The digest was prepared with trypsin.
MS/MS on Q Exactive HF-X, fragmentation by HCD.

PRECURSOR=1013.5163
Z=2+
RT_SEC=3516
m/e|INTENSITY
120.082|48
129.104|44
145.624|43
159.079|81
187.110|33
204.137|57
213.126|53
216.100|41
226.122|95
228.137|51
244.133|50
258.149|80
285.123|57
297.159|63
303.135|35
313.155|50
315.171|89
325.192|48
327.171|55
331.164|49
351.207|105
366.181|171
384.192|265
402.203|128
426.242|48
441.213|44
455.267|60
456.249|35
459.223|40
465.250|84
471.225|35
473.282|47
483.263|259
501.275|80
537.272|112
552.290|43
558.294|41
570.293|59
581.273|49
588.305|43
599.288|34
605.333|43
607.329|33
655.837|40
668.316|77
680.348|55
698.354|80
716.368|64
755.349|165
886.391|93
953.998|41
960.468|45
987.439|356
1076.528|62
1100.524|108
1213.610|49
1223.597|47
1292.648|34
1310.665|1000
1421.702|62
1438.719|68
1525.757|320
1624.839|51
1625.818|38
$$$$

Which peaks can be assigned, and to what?
y2 = 204.137 | y3 = 351.207 | y5 = 537.272 | y6 = 668.316 | y7 = 755.349 | y8 = 886.391 | y9 = 987.439 | y10 = 1100.524 | y11 = 1213.610 | y12 = 1310.665 | y12++ = 655.837 | y13 = 1438.719 | y14 = 1525.757 | y15 = 1624.839 | b2 = 159.079 | b3 = 258.149 | b4 = 315.171 | b5 = 402.203 | b6 = 501.275 | b7 = 588.305 | b8 = 716.368 | y1-H2O = 129.104 | y2-NH3 = 187.110 | y12-H2O = 1292.648 | y13-NH3 = 1421.702 | b4-H2O = 297.159 | b5-H2O = 384.192 | b6-H2O = 483.263 | b7-H2O = 570.293 | b8-H2O = 698.354 | int(SQ) = 216.100 | int(QP) = 226.122 | int(AVG) = 228.137 | int(VGS) = 244.133 | int(SQP) = 313.155 | int(GSVS) = 331.164 | int(SQPL) = 426.242 | imm F = 120.082

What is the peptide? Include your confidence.
  SAVGSVSQPLITMSMGEFGK 99%

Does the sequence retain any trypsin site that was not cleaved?
No missed cleavages.

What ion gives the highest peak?
The peak at m/z 1310.665 comes from y12, that is, the last 12 residues (PLITMSMGEFGK), charge 1+.

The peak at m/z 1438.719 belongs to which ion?
The identity of the m/z 1438.719 peak is y13: the last 13 residues (QPLITMSMGEFGK), charge 1+.